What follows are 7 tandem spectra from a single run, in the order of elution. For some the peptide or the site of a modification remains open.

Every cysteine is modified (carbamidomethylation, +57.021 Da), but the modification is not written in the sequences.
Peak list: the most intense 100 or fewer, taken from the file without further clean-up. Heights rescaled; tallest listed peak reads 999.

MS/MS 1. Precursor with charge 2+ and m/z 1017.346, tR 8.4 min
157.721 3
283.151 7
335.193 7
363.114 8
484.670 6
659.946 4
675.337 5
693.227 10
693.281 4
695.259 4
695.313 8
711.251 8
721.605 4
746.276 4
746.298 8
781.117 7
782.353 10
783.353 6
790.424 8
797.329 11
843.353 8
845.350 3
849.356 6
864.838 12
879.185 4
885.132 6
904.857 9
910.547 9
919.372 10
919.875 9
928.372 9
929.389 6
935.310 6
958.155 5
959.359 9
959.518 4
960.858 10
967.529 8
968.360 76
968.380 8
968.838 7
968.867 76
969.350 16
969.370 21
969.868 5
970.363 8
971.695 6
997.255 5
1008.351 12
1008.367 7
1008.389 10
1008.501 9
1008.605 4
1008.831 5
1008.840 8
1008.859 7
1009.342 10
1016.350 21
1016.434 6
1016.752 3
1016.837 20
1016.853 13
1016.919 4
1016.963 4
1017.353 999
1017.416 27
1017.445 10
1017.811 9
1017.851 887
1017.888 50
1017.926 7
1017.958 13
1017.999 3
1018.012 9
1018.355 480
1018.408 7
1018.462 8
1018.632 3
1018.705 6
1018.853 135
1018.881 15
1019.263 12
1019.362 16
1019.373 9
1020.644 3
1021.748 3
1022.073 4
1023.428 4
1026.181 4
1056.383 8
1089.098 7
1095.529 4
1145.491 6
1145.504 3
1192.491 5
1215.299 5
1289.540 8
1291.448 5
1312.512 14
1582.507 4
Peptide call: no reliable match

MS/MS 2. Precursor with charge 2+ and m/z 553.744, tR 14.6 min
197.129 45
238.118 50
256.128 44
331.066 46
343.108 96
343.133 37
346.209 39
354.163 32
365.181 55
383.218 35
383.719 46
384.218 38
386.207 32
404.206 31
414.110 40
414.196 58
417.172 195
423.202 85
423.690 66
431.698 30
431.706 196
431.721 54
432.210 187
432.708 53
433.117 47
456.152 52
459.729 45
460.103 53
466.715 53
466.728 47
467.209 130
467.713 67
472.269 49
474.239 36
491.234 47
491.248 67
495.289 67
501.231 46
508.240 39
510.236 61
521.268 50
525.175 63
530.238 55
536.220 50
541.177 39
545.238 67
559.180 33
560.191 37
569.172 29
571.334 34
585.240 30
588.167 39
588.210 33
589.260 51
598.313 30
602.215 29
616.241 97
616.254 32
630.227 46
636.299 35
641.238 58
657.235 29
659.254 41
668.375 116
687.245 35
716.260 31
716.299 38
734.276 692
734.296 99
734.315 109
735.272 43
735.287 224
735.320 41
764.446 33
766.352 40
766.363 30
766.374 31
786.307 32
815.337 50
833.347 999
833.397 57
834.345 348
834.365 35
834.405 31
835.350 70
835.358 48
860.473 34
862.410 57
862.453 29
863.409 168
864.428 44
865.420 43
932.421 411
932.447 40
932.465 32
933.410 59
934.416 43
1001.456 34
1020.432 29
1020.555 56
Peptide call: SSVVY(ph)SEAGK
Confidence: firm
Chemical formula: C44H72N11O20P; Explained intensity: 44%; Bonds covered: 6 of 9; Protein: Nuclear receptor corepressor 1 (NCOR1, O75376); Position in protein: 1896-1905; Species: Homo sapiens; Cleavage: one end was not made by the enzyme; Residues the ladder does not order: E7-K10
Identified fragments: 404.206 y4 | 491.248 y5 | 734.276 y6 | 833.347 y7 | 417.172 y7(2+) | 932.421 y8 | 466.715 y8(2+) | 510.236 y9(2+) | 616.241 b5 | 386.207 y4-H2O | 716.260 y6-H2O | 815.337 y7-H2O | 1001.456 y9-H2O | 501.231 y9-H2O(2+) | 256.128 b3-H2O | 545.238 prec-NH3(2+) | 343.108 int. VY(ph) | 559.180 int. VY(ph)SE | 834.345 y7 13C | 835.350 y7 13C2

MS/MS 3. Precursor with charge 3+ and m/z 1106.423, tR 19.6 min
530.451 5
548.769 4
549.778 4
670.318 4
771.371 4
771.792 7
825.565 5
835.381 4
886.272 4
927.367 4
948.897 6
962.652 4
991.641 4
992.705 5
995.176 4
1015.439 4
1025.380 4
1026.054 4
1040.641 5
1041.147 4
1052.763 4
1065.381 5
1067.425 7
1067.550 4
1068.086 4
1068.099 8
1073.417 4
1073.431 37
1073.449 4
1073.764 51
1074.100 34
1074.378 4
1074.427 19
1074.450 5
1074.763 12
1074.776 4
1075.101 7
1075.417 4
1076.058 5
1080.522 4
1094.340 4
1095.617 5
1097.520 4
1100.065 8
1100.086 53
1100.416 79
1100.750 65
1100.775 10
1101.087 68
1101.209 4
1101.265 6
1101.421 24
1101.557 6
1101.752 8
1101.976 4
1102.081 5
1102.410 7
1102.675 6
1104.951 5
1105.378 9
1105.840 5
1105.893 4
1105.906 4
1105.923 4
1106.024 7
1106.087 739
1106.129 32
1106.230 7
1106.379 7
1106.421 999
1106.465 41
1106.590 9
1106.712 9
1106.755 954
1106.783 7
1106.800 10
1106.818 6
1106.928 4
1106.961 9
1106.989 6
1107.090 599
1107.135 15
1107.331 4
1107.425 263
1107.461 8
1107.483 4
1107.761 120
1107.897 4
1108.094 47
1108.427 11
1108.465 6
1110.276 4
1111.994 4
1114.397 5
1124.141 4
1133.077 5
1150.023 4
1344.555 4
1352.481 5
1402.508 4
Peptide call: ELVGDTGSQEGDHEPS(ph)GS(ph)ETEEDTSSSPHR via the M+1 peak
Confidence: speculative
Also possible: ELVGDTGS(ph)QEGDHEPS(ph)GSETEEDTSSSPHR via the M+1 peak (speculative); ELVGDTGS(ph)QEGDHEPSGS(ph)ETEEDTSSSPHR via the M+1 peak (speculative); ELVGDT(ph)GSQEGDHEPS(ph)GSETEEDTSSSPHR via the M+1 peak (speculative)
The fragments leave the site open.
Identified fragments for the leading candidate: 670.318 y6 | 771.371 y7 | 1015.439 y9 | 1073.449 b11 | 1073.417 y19-H3PO4(2+) | 1073.431 prec-H3PO4(3+) | 1100.086 prec-H2O(3+) | 1106.087 prec(3+) | 1073.764 prec-H3PO4(3+) 13C | 1074.100 prec-H3PO4(3+) 13C2 | 1074.427 prec-H3PO4(3+) 13C3 | 1100.416 prec-H2O(3+) 13C | 1100.750 prec-H2O(3+) 13C2 | 1101.087 prec-H2O(3+) 13C3

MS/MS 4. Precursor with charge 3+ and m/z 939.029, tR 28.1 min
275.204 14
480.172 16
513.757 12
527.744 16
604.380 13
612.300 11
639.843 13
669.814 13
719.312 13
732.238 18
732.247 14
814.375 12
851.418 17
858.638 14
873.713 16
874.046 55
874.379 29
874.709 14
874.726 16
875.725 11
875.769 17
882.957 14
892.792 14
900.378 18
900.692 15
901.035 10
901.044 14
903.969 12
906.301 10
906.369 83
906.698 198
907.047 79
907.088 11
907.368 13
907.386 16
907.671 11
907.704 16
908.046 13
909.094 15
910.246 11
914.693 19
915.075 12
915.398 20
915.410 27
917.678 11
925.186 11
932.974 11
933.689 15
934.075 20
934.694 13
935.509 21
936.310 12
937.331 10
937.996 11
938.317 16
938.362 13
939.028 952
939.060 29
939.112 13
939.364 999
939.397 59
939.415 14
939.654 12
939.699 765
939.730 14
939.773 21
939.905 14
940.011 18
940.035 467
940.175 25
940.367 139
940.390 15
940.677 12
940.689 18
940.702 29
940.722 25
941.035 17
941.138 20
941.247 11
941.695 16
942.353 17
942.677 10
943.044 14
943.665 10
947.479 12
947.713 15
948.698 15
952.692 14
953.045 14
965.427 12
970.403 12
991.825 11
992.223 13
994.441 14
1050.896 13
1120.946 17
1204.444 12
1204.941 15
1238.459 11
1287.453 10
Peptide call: KLS(ph)SS(ph)S(ph)EPYEEDEFNDDQSIKK
Confidence: speculative
Also possible: KLSS(ph)S(ph)S(ph)EPYEEDEFNDDQSIKK (speculative); KLS(ph)S(ph)SS(ph)EPYEEDEFNDDQSIKK (speculative); KLS(ph)SSS(ph)EPY(ph)EEDEFNDDQSIKK (speculative)
The fragments leave the site open.
Identified fragments for the leading candidate: 947.479 y8 | 612.300 y10(2+) | 669.814 y11(2+) | 1287.453 y20(2+) | 858.638 y20(3+) | 991.825 b15(2+) | 1238.459 y20-H3PO4(2+) | 732.238 b6-H3PO4 | 941.247 b7-H2O | 906.369 prec-H3PO4(3+) | 939.028 prec(3+) | 906.698 prec-H3PO4(3+) 13C | 939.364 prec(3+) 13C

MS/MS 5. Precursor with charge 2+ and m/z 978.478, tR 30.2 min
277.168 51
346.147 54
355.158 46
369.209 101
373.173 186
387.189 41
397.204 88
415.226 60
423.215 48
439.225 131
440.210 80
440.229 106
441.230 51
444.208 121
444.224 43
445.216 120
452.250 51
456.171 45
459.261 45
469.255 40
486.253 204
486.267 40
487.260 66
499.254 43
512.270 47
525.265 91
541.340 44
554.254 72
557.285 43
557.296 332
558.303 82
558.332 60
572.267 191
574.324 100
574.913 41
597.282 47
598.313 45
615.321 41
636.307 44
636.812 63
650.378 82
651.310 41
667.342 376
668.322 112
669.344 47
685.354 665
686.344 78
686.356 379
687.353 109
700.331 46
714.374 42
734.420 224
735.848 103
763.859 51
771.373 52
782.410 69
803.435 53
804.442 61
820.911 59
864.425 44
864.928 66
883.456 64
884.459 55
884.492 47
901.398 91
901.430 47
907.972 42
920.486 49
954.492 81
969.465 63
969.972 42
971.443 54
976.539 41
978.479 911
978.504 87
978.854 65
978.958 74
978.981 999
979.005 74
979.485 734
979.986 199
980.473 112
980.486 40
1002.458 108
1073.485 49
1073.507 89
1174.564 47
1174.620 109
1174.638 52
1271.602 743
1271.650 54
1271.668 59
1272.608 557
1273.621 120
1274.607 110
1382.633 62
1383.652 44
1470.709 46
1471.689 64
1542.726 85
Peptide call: IDSVAAQPTATS(ph)PVVYTR
Confidence: firm
Chemical formula: C82H135N22O31P; Explained intensity: 54%; Bonds covered: 12 of 17; Protein: Nuclear pore complex protein Nup153 (NUP153, P49790); Position in protein: 622-639; Species: Homo sapiens; Residues the ladder does not order: I1-D2, P13-V15, Y16-R18
Identified fragments: 439.225 y3 | 734.420 y6 | 901.430 y7 | 1002.458 y8 | 1073.507 y9 | 1174.564 y10 | 1271.602 y11 | 636.307 y11(2+) | 700.331 y12(2+) | 1470.709 y13 | 735.848 y13(2+) | 771.373 y14(2+) | 820.911 y15(2+) | 864.425 y16(2+) | 415.226 b4 | 486.253 b5 | 557.296 b6 | 685.354 b7 | 782.410 b8 | 883.456 b9 | 954.492 b10 | 803.435 y7-H3PO4 | 1382.633 y12-NH3 | 397.204 b4-H2O | 667.342 b7-H2O | 668.322 b7-NH3 | 969.465 prec-H2O(2+) | 978.479 prec(2+) | 373.173 int. DSVA | 459.261 int. PVVY | 487.260 b5 13C | 558.303 b6 13C | 636.812 y11(2+) 13C | 686.356 b7 13C | 687.353 b7 13C2 | 864.928 y16(2+) 13C | 884.459 b9 13C | 969.972 prec-H2O(2+) 13C | 1272.608 y11 13C | 1273.621 y11 13C2

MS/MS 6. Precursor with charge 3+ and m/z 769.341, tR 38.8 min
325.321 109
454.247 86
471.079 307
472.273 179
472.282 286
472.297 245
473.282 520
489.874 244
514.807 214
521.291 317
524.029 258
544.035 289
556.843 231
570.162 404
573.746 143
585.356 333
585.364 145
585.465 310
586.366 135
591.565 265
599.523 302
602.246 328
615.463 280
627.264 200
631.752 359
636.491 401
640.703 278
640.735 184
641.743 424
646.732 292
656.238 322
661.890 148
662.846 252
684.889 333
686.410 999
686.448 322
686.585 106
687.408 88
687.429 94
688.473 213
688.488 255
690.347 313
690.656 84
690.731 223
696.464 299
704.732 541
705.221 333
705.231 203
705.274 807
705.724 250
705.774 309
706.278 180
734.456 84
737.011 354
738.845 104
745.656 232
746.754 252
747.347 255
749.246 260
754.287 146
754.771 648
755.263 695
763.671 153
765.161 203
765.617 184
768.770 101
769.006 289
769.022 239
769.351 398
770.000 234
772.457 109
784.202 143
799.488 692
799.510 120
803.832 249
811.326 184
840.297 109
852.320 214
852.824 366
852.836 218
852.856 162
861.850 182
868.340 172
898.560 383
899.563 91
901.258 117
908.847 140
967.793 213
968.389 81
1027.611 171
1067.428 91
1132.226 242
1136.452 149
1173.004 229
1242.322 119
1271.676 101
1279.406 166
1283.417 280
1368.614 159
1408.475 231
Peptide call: S(ph)LHGDDQDSEDEVLTIPEVK
Confidence: fair
Also possible: SLHGDDQDS(ph)EDEVLTIPEVK (speculative)
The fragments leave the site open.
Protein: Cation-independent mannose-6-phosphate receptor (IGF2R, P11717); Position in protein: 2401-2420; Species: Homo sapiens
Identified fragments for the leading candidate: 472.273 y4 | 585.364 y5 | 686.410 y6 | 799.488 y7 | 898.560 y8 | 1027.611 y9 | 1271.676 y11 | 705.221 b6 | 1279.406 b11 | 1408.475 b12 | 704.732 b12(2+) | 705.274 b13-H3PO4(2+) | 852.320 b15-H2O(2+) | 852.824 b15-NH3(2+) | 763.671 prec-NH3(3+) | 687.408 y6 13C | 705.231 b12(2+) 13C | 705.774 b13-H3PO4(2+) 13C | 706.278 b13-H3PO4(2+) 13C2 | 899.563 y8 13C

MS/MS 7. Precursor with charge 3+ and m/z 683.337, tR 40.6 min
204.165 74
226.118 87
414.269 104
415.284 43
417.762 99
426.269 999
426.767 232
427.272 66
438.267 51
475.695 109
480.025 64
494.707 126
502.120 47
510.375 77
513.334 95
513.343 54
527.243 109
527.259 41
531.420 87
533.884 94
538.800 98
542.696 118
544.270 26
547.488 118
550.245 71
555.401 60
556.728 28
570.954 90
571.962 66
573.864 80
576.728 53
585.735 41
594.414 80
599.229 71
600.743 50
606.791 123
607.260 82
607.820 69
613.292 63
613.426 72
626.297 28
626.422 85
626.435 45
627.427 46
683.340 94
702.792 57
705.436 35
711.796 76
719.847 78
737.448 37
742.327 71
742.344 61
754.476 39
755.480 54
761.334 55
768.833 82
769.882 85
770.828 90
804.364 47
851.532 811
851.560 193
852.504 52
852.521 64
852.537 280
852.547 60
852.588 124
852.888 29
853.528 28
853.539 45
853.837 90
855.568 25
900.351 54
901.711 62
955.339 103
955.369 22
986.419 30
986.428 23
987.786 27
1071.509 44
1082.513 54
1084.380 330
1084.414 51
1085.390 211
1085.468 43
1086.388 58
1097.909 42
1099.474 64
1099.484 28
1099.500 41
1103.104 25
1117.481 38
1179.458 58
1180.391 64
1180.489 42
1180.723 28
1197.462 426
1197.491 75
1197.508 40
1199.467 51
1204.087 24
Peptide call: KATNES(ph)EDEIPQLVPIGK
Confidence: firm
Chemical formula: C85H143N22O34P; Explained intensity: 50%; Bonds covered: 8 of 17; Protein: Ribosomal L1 domain-containing protein 1 (RSL1D1, O76021); Position in protein: 356-373; Species: Homo sapiens; Cleavage: one end was not made by the enzyme; Residues the ladder does not order: K1-E5, S6-D8, P15-K18
Identified fragments: 414.269 y4 | 513.343 y5 | 626.422 y6 | 754.476 y7 | 851.532 y8 | 426.269 y8(2+) | 544.270 b5 | 955.339 b8 | 1084.380 b9 | 542.696 b9(2+) | 1197.462 b10 | 599.229 b10(2+) | 711.796 b12(2+) | 737.448 y7-NH3 | 417.762 y8-NH3(2+) | 527.243 b5-NH3 | 613.292 b6-H3PO4 | 742.344 b7-H3PO4 | 1099.484 b10-H3PO4 | 1179.458 b10-H2O | 550.245 b10-H3PO4(2+) | 702.792 b12-H2O(2+) | 226.118 int. PQ | 438.267 int. PQLV | 426.767 y8(2+) 13C | 427.272 y8(2+) 13C2 | 627.427 y6 13C | 1085.390 b9 13C | 1086.388 b9 13C2

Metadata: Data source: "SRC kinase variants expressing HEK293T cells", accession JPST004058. Source organism: Homo sapiens. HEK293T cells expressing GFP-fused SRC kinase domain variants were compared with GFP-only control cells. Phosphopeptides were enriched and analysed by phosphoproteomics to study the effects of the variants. Recorded for this sample: strain: HEK293T; material: cell lysate; extract: TiO2 phosphopeptide enrichment. The peptides result from digestion with trypsin.